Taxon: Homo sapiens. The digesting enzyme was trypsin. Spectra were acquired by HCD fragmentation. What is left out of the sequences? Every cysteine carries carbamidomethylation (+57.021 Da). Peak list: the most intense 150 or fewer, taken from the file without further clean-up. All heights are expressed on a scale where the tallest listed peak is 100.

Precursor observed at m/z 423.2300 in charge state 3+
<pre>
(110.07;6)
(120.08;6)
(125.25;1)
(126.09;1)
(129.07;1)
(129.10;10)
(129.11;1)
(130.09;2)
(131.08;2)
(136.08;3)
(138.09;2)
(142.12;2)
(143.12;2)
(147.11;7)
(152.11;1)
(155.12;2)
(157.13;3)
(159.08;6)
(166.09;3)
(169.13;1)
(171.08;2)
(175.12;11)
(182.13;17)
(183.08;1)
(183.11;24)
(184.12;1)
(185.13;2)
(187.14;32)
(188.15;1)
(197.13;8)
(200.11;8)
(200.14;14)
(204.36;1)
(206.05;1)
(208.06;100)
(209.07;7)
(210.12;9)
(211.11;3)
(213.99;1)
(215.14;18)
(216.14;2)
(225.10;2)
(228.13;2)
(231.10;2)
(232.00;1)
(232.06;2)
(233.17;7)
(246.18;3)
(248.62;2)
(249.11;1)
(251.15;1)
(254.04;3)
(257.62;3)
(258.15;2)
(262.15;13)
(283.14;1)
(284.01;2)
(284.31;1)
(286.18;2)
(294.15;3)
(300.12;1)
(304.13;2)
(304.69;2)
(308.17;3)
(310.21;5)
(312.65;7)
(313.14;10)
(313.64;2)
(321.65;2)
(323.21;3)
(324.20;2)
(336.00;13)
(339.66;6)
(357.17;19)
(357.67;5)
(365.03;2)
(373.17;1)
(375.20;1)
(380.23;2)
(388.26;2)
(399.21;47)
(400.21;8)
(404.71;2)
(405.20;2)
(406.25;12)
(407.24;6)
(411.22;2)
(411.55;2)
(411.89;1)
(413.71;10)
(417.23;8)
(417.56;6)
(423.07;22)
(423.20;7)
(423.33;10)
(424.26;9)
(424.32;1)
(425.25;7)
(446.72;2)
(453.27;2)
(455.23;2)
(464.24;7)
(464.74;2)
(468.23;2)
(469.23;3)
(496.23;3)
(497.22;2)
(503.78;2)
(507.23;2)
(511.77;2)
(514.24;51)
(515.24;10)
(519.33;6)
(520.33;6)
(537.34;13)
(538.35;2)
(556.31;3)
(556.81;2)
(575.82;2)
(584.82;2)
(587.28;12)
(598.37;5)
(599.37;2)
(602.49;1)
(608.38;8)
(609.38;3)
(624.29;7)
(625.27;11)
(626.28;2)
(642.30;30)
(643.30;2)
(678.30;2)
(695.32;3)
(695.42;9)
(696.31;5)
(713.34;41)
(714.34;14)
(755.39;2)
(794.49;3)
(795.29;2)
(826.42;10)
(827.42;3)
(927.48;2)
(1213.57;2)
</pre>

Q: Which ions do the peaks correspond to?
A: 175.12 [y1], 262.15 [y2], 399.21 [y3], 200.11 [y3++], 514.24 [y4], 257.62 [y4++], 642.30 [y5], 321.65 [y5++], 713.34 [y6], 357.17 [y6++], 826.42 [y7], 413.71 [y7++], 927.48 [y8], 464.24 [y8++], 228.13 [b2], 496.23 [y4-H2O], 497.22 [y4-NH3], 248.62 [y4-H2O++], 249.11 [y4-NH3++], 624.29 [y5-H2O], 625.27 [y5-NH3], 312.65 [y5-H2O++], 313.14 [y5-NH3++], 696.31 [y6-NH3], 404.71 [y7-H2O++], 405.20 [y7-NH3++], 455.23 [y8-H2O++], 511.77 [y9-H2O++], 210.12 [b2-H2O], 211.11 [b2-NH3], 323.21 [b3-H2O], 324.20 [b3-NH3], 537.34 [b5-H2O], 608.38 [b6-H2O], 200.14 [a2], 417.23 [prec-H2O+++], 157.13 [int LA-CO], 185.13 [int LA], 187.14 [int LT-CO], 197.13 [int LT-H2O], 215.14 [int LT], 225.10 [int HS], 286.18 [int TLA], 110.07 [Imm-H], 188.15 [int LT-CO iso1], 216.14 [int LT iso1], 313.64 [y5-NH3++ iso1], 357.67 [y6++ iso1], 400.21 [y3 iso1], 417.56 [prec-H2O+++ iso1], 464.74 [y8++ iso1], 515.24 [y4 iso1], 538.35 [b5-H2O iso1], 626.28 [y5-NH3 iso1], 643.30 [y5 iso1], 714.34 [y6 iso1], 827.42 [y7 iso1]

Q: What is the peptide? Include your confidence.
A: QVLTLAQN[Deamidated]HSR
Reliability: 90%

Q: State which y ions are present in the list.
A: y1, y2, y3, y4, y5, y6, y7 and y8.

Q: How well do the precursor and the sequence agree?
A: The calculated value is m/z 423.2300, and the resulting error is +0.1 ppm.

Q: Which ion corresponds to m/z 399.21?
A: The ion at m/z 399.21 is y3, corresponding to the last 3 residues (HSR), charge 1+.